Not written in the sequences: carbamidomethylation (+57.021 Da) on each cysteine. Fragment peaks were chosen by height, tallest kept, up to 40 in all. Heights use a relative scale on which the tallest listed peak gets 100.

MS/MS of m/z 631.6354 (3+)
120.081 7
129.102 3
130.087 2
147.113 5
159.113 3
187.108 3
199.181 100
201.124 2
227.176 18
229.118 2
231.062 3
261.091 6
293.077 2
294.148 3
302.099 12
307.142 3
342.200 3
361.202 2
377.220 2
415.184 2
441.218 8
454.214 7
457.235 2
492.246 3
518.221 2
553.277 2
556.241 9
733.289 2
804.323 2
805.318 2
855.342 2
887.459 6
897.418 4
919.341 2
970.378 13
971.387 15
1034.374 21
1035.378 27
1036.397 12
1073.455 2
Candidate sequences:
#1 VSNQENGHFLDVVFCK - 90%
Molecular formula: C83H125N23O26S
Monoisotopic mass: 1891.8887 Da
Share of listed intensity explained: 12%
Bonds covered: 6 of 15
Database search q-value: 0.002
From protein: Uncharacterized protein (BSQ49_09965, A0A3Q8CKS1)
Location: 21-36
Taxon: Liquorilactobacillus hordei
Measured neutral mass: 1891.884 Da
Order not fixed by the main ion series: N3-V12
Peak labels: immonium F 120.081, y1-H2O 129.102, y1-NH3 130.087, y1 147.113, a2 159.113, b2 187.108, y2 307.142, y3 454.214, y4 553.277, y15^2+ 897.418

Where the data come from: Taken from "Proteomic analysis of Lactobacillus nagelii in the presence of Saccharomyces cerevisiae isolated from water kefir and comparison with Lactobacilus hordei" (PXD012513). The proteins had been digested by trypsin. MS/MS on Q Exactive HF, fragmentation by HCD.